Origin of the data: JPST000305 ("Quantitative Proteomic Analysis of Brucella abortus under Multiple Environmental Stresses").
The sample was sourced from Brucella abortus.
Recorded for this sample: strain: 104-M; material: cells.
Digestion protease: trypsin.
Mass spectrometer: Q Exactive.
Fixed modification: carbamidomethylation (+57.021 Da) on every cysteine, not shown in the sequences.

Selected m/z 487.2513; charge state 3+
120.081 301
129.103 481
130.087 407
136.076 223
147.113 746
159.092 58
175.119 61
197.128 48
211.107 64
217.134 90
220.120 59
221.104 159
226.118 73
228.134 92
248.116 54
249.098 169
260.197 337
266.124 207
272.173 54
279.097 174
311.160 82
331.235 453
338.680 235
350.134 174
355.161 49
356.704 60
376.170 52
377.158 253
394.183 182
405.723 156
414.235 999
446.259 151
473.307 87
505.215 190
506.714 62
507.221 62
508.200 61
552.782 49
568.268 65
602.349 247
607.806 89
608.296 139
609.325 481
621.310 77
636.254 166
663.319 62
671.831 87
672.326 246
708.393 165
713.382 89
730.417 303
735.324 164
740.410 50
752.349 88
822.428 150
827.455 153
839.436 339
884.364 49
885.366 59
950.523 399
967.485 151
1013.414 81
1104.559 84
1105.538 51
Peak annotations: 147.113 [y1]; 260.197 [y2]; 331.235 [y3]; 446.259 [y4]; 609.325 [y5]; 708.393 [y6]; 839.436 [y7]; 967.485 [y8]; 1104.559 [y9]; 552.782 [y9 2+]; 228.134 [b2]; 621.310 [b5]; 311.160 [b5 2+]; 752.349 [b6]; 129.103 [y1-H2O]; 130.087 [y1-NH3]; 607.806 [y10-H2O 2+]; 608.296 [y10-NH3 2+]; 671.831 [y11-H2O 2+]; 672.326 [y11-NH3 2+]; 211.107 [b2-NH3]; 735.324 [b6-NH3]; 266.124 [int. QH]; 279.097 [int. YD]; 350.134 [int. YDA]; 394.183 [int. QQH]; 136.076 [imm. Y]
ID: VQQHQMVYDALK (confidence 99%)
Molecular formula: C64H102N18O19S
Mass error: +2.1 ppm
Explained intensity: 53%
Bonds covered: 10 of 11
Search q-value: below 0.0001
Protein match: BolA-related protein (BruAb1_0849, Q57DR9)
Organism: Brucella abortus
Measured neutral mass: 1458.732 Da